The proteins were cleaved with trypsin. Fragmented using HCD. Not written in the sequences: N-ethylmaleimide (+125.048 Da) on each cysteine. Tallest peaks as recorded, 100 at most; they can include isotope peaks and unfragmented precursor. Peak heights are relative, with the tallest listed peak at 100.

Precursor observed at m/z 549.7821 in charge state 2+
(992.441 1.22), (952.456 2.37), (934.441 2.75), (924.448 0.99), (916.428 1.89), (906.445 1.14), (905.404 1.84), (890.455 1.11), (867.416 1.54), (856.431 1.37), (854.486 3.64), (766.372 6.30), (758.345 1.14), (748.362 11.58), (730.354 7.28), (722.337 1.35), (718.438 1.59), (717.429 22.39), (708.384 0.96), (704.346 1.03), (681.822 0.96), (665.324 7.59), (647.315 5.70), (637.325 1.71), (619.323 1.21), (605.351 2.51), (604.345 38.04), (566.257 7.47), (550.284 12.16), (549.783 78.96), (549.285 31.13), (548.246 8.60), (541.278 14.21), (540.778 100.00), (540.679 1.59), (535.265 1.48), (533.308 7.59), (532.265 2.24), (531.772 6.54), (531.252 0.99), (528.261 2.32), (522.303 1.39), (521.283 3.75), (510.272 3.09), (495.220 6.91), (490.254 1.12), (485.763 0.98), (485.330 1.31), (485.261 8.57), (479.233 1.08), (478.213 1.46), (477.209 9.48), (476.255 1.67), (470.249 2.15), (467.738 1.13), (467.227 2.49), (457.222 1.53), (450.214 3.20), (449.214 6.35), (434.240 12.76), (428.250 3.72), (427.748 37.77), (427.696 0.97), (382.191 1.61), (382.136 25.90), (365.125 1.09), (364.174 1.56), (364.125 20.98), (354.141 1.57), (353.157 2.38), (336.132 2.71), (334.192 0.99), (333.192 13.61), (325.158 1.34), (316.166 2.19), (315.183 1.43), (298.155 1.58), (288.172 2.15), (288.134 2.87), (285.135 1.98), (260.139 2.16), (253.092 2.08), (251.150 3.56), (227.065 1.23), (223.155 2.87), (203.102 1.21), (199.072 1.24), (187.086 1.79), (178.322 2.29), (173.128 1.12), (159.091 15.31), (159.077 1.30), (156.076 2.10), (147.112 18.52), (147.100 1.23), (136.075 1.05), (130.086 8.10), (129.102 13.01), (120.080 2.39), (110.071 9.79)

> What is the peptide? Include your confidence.
- EDHIAVTWK	0.99

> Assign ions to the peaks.
110.071: immonium H, 129.102: y1-H2O, 130.086: y1-NH3, 147.112: y1, 159.091: immonium W, 223.155: int(HI-CO), 227.065: b2-H2O, 251.150: int(HI), 253.092: int(DH), 260.139: int(TW-CO), 288.134: int(TW), 315.183: y2-H2O, 316.166: y2-NH3, 333.192: y2, 354.141: a3, 364.125: b3-H2O, 365.125: b3-H2O M+1, 382.136: b3, 427.748: y7²⁺, 428.250: y7²⁺ M+1, 434.240: y3, 467.227: a4, 476.255: y8-H2O²⁺, 477.209: b4-H2O, 478.213: b4-H2O M+1, 485.261: y8²⁺, 485.763: y8²⁺ M+1, 495.220: b4, 533.308: y4, 540.778: parent-H2O²⁺, 541.278: parent-H2O²⁺ M+1, 549.783: parent²⁺, 550.284: parent²⁺ M+1, 566.257: b5, 604.345: y5, 605.351: y5 M+1, 647.315: b6-H2O, 665.324: b6, 717.429: y6, 718.438: y6 M+1, 748.362: b7-H2O, 766.372: b7, 854.486: y7, 934.441: b8-H2O, 952.456: b8

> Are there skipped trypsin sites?
Missed cleavages: none.